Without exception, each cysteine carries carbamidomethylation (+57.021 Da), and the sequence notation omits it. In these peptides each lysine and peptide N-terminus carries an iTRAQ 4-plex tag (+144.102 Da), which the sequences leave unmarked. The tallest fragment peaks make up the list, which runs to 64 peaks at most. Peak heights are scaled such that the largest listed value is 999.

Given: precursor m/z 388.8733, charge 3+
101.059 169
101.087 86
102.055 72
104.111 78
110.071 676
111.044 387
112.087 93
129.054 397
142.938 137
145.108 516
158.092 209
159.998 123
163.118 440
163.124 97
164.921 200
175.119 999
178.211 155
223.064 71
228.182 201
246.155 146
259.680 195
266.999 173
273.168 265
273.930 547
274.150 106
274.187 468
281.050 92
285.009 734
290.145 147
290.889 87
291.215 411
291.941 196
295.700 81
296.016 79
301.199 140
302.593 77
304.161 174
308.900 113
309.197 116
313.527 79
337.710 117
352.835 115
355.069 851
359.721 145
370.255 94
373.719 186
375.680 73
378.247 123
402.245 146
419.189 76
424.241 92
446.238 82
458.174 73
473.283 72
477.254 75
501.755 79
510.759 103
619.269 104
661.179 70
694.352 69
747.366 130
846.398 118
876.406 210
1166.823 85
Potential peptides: {"EKAEEDR": 0.99}
Modified residues: only the fixed ones
Theoretical neutral mass: 1163.6026 Da
Intensity explained: 22%
Backbone bonds with an ion: 6 of 6
Source protein: ATPase inhibitor, mitochondrial (Atp5if1, O35143)
Protein positions: 51-57
Organism: Mus musculus
Observed mass: 1163.598 Da
Order not shown by the fragments: none
Peak labels:
101.059 169 unknown
101.087 86 unknown
102.055 72 imm E
104.111 78 unknown
110.071 676 unknown
111.044 387 unknown
112.087 93 imm R-17
129.054 397 unknown
142.938 137 unknown
145.108 516 tag ion
158.092 209 y1-17
159.998 123 unknown
163.118 440 unknown
163.124 97 unknown
164.921 200 unknown
175.119 999 y1
178.211 155 unknown
223.064 71 unknown
228.182 201 unknown
246.155 146 a1
259.680 195 unknown
266.999 173 unknown
273.168 265 unknown
273.930 547 unknown
274.150 106 b1
274.187 468 unknown
281.050 92 unknown
285.009 734 unknown
290.145 147 y2
290.889 87 unknown
291.215 411 unknown
291.941 196 unknown
295.700 81 unknown
296.016 79 unknown
301.199 140 unknown
302.593 77 unknown
304.161 174 unknown
308.900 113 unknown
309.197 116 b3(2+)
313.527 79 unknown
337.710 117 unknown
352.835 115 unknown
355.069 851 unknown
359.721 145 unknown
370.255 94 unknown
373.719 186 b4(2+)
375.680 73 unknown
378.247 123 unknown
402.245 146 unknown
419.189 76 y3
424.241 92 unknown
446.238 82 y6(2+)
458.174 73 unknown
473.283 72 unknown
477.254 75 unknown
501.755 79 unknown
510.759 103 unknown
619.269 104 y5
661.179 70 unknown
694.352 69 unknown
747.366 130 unknown
846.398 118 unknown
876.406 210 unknown
1166.823 85 unknown

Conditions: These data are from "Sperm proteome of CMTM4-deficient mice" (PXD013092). The sample was prepared from Mus musculus. Digestion was done with trypsin. The spectra were recorded on Q Exactive.